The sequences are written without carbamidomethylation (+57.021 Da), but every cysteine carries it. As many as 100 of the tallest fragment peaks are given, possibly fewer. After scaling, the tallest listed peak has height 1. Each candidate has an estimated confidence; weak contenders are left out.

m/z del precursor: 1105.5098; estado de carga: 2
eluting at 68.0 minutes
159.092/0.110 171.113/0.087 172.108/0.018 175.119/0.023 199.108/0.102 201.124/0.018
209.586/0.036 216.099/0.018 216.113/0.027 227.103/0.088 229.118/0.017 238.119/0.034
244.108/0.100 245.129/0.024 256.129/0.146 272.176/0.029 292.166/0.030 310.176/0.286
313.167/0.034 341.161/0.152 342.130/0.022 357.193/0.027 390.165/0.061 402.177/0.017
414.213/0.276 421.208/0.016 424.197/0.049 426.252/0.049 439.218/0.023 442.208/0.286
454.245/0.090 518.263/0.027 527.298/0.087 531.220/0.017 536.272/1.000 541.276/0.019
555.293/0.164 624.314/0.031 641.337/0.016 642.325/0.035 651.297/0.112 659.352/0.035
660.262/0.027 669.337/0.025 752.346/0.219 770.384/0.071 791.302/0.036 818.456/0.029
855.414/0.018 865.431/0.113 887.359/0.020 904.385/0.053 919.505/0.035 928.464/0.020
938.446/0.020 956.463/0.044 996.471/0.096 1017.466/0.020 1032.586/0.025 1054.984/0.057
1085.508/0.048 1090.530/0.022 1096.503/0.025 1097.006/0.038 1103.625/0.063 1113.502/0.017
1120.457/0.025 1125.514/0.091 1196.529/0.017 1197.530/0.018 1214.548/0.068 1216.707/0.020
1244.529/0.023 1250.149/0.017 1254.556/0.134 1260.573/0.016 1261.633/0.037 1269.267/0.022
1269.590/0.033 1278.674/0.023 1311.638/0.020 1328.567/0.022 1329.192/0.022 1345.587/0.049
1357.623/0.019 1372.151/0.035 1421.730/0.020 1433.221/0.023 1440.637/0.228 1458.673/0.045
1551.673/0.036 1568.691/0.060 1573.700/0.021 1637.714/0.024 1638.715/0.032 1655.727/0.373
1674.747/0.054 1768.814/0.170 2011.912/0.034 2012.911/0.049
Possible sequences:
#1 TPGWISQWEEMITDPEYK: very high
Molecular formula: C101H144N22O32S
Intensity explained: 85%
Cleavages seen: 16 of 17
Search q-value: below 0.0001
Protein: Citrate synthase (cisY, Q0K8G2)
Neutral mass: 2209.005 Da
Order taken from the database: Y17-K18
Explained peaks:
y2: 310.176
y3: 439.218
y4: 536.272
y5: 651.297
y6: 752.346
y7: 865.431
y8: 996.471
y9: 1125.514
y10: 1254.556
y11: 1440.637
y12: 1568.691
y13: 1655.727
y14: 1768.814
y16: 2011.912
y17(2+): 1054.984
b2: 199.108
b3: 256.129
b4: 442.208
b5: 555.293
b6: 642.325
b7: 770.384
b8: 956.463
b9: 1085.508
b10: 1214.548
b11: 1345.587
b12: 1458.673
b14: 1674.747
y2-H2O: 292.166
y3-H2O: 421.208
y4-H2O: 518.263
y12-NH3: 1551.673
y13-H2O: 1637.714
b3-H2O: 238.119
b4-H2O: 424.197
b6-H2O: 624.314
b8-H2O: 938.446
b10-H2O: 1196.529
b10-NH3: 1197.530
b11-NH3: 1328.567
a2: 171.113
a4: 414.213
a5: 527.298
a8: 928.464
prec-H2O(2+): 1096.503
prec-NH3(2+): 1097.006
int(IS): 201.124
int(SQ): 216.099
int(GW-CO): 216.113
int(PE): 227.103
int(GW): 244.108
int(PGW): 341.161
int(DPE): 342.130
int(GWI): 357.193
int(PEY): 390.165
int(SQW): 402.177
int(PGWI): 454.245
int(SQWE): 531.220
int(PGWIS): 541.276
int(PGWISQ): 669.337
immonium W: 159.092
y13-H2O iso1: 1638.715
y16 iso1: 2012.911

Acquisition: The sample under study is from Cupriavidus necator H16. Conditions of this sample: strain: H16 (DSM 428); genome: GCA_000009285.2; material: whole cells; setting: chemostat steady state; medium: minimal medium, ammonium limitation (fructose carbon source); dilution rate: 0.25 per hour. Cleaved with trypsin. How were the spectra acquired? On Q Exactive HF, using HCD.